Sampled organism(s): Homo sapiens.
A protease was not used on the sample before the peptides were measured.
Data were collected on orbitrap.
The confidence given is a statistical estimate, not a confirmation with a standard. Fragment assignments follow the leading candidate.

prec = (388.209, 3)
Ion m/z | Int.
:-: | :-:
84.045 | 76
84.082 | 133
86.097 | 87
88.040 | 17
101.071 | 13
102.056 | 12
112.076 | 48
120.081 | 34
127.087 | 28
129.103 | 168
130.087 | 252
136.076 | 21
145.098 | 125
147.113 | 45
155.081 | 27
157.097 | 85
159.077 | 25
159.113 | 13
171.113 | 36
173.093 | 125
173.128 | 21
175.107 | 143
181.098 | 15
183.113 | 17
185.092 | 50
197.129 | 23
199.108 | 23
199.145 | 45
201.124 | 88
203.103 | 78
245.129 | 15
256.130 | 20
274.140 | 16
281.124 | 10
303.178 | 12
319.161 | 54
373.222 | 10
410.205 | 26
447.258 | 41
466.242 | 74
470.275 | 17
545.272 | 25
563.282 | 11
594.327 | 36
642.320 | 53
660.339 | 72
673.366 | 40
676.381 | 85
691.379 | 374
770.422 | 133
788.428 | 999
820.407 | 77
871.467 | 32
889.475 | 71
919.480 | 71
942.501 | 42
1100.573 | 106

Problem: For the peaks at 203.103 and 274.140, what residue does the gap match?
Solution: The gap equals 71.037 and corresponds to alanine (A), which has a residue mass of 71.037.

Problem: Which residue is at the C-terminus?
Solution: K, that is, lysine.

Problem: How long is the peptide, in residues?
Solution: It contains 11 residues.

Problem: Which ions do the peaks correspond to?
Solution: y1 +K 147.11, y3 +GD 319.16, y4 +K 447.26, y5 +F 594.33, y6 +P 691.38, y7 +P 788.43, y8 +T 889.48, b2 +TT 203.10, b3 +A 274.14, y1-H2O 129.10, y1-NH3 130.09, y6-H2O 673.37, y7-H2O 770.42, y8-H2O 871.47, y9-H2O 942.50, b2-H2O 185.09, b3-H2O 256.13, a2 175.11, TA-CO internal 145.10, TA-H2O internal 155.08, TP-CO internal 171.11, TA internal 173.09, TP-H2O internal 181.10, TP internal 199.11, PF internal 245.13, PFK internal 373.22, PPFK internal 470.28, PFKGD internal 545.27, immonium K-NH3 84.08, immonium D 88.04, immonium F 120.08

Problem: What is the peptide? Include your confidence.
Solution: TTATPPFKGDK
P(correct): 0.99
Lower-ranked matches: nothing close

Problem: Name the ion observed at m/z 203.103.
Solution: The signal at m/z 203.103 corresponds to b2, namely the first 2 residues (TT), charge 1+.

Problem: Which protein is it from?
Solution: AT-rich interactive domain-containing protein 2 (ARID2, Q68CP9), residues 1231 to 1241.

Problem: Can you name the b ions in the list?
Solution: b2 and b3.